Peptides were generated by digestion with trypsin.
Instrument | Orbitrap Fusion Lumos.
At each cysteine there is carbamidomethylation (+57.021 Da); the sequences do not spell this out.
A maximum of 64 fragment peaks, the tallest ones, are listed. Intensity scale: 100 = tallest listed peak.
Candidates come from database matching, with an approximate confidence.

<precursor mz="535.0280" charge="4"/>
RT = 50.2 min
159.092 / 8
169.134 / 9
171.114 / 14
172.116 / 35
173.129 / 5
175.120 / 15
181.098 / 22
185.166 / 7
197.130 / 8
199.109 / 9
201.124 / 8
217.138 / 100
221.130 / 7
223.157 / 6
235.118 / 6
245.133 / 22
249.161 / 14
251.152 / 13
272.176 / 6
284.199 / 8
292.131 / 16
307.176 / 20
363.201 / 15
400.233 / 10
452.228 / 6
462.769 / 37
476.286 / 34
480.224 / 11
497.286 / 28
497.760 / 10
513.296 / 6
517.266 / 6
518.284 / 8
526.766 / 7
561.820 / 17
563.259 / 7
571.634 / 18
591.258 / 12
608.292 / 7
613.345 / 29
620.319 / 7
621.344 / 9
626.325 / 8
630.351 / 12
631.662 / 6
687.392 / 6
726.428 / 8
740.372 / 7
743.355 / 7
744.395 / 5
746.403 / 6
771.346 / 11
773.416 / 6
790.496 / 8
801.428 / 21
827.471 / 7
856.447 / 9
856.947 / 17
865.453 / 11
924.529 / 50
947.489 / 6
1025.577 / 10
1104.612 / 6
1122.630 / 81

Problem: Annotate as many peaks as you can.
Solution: y1 175.120; y3 363.201; y4 476.286; y5 613.345; y5(2+) 307.176; y6 726.428; y7 827.471; y8 924.529; y8(2+) 462.769; y9 1025.577; y9(2+) 513.296; y10 1122.630; y10(2+) 561.820; y11(2+) 630.351; y14(2+) 801.428; y15(2+) 865.453; y16(3+) 631.662; b2 245.133; y10-H2O 1104.612; y11-H2O(2+) 621.344; y15-H2O(2+) 856.447; y15-NH3(2+) 856.947; a2 217.138; internal PT-CO 171.114; internal PT-H2O 181.098; internal PT 199.109; internal LH-CO 223.157; internal LH 251.152; internal YQ 292.131; internal NDLH 480.224

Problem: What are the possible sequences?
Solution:
1) MLYQNDLHPTPTLHLTSR: 0.99

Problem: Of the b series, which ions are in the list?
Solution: b2.